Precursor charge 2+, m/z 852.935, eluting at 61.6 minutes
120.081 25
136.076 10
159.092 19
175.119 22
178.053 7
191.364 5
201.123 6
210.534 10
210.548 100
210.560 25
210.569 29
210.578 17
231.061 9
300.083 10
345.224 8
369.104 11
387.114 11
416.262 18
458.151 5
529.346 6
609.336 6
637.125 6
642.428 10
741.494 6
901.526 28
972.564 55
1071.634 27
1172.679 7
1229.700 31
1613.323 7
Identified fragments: 175.119: y1 | 201.123: TV internal | 231.061: b2 | 300.083: b3-H2O | 345.224: y3 | 387.114: b4-H2O | 416.262: y4 | 458.151: b5-H2O | 529.346: y5 | 642.428: y6 | 741.494: y7 | 901.526: y8 | 972.564: y9 | 1071.634: y10 | 1172.679: y11 | 1229.700: y12
Match: DDSSAGTVAC[Carbamidomethyl]VLLAGLR
Certainty: 99%
Modifications: carbamidomethylation on C10
Chemical formula: C70H121N21O26S
Backbone bonds with an ion: 12 of 16
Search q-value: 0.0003
Precursor neutral mass: 1703.855 Da
Order taken from the database: S3-A5, G15-L16

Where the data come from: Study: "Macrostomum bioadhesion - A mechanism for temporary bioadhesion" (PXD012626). Sample source (organism): Macrostomum lignano. Recorded for this sample: strain: DV1; material: tail tissue; extract: deglycosylated. The protein sample was treated with trypsin for digestion. Instrument used: Q Exactive. Fragmentation used: HCD.